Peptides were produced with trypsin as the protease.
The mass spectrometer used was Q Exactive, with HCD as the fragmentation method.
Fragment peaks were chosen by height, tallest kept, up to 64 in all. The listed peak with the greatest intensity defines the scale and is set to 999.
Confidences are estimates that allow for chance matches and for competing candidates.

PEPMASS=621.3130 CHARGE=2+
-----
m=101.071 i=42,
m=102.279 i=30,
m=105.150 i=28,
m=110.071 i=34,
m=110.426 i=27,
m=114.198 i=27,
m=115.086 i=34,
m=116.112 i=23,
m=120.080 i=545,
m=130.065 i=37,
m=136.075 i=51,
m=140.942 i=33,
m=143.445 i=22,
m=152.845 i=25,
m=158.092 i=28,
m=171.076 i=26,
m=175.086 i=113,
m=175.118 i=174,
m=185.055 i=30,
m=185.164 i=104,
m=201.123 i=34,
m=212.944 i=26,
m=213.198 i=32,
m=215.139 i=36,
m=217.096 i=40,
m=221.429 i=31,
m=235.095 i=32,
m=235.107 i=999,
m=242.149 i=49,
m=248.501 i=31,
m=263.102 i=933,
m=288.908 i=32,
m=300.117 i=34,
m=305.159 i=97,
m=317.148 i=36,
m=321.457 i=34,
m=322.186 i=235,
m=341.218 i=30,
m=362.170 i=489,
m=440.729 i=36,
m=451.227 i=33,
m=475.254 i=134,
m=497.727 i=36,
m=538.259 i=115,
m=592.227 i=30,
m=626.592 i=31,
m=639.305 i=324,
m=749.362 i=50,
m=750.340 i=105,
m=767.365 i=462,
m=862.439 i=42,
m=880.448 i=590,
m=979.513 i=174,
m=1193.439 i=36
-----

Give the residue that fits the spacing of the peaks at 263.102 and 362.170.
The observed gap, 99.068, agrees with the residue mass of valine (V), 99.068.

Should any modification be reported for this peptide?
No, nothing to report.

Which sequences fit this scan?
DFVIQTSEFR - 0.99

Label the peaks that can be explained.
101.071 [imm(Q)] | 120.080 [imm(F)] | 158.092 [y1-NH3] | 175.118 [y1] | 235.107 [a2] | 242.149 [int. IQ] | 263.102 [b2] | 305.159 [y2-NH3] | 322.186 [y2] | 341.218 [int. VIQ] | 362.170 [b3] | 440.729 [y7^2] | 451.227 [y3] | 475.254 [b4] | 538.259 [y4] | 639.305 [y5] | 749.362 [y6-H2O] | 750.340 [y6-NH3] | 767.365 [y6] | 862.439 [y7-H2O] | 880.448 [y7] | 979.513 [y8]

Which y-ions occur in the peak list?
y1, y2, y3, y4, y5, y6, y7 and y8.